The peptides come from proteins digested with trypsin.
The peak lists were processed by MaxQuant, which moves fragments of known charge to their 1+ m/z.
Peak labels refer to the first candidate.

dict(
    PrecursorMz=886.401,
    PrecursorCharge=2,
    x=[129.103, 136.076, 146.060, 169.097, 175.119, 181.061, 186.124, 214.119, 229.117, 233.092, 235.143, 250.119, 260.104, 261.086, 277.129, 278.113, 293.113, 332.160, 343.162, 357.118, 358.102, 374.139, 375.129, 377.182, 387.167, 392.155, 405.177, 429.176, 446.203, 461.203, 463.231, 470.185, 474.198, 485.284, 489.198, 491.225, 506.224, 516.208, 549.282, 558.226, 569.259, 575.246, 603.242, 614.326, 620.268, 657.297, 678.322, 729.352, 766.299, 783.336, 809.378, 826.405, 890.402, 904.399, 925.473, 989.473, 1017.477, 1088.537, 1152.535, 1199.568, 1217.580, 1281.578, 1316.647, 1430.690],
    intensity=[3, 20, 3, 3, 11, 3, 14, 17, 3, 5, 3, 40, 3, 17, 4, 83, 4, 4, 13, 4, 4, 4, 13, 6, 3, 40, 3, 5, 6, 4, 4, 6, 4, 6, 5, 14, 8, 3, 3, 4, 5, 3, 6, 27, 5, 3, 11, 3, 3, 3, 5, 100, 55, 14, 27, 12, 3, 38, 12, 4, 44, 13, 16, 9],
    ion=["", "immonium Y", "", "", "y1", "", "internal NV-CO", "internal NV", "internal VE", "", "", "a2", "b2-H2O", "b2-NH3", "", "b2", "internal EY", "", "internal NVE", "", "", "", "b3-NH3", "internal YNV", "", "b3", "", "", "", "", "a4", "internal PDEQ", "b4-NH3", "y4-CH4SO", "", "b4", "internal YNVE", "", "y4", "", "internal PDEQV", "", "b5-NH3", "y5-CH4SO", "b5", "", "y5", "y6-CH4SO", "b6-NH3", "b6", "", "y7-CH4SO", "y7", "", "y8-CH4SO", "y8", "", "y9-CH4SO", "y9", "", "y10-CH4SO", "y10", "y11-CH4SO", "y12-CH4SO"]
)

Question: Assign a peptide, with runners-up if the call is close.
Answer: NYNVEYVPDEQVM[Oxidation]R, probability 0.99

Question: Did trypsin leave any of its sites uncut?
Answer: None.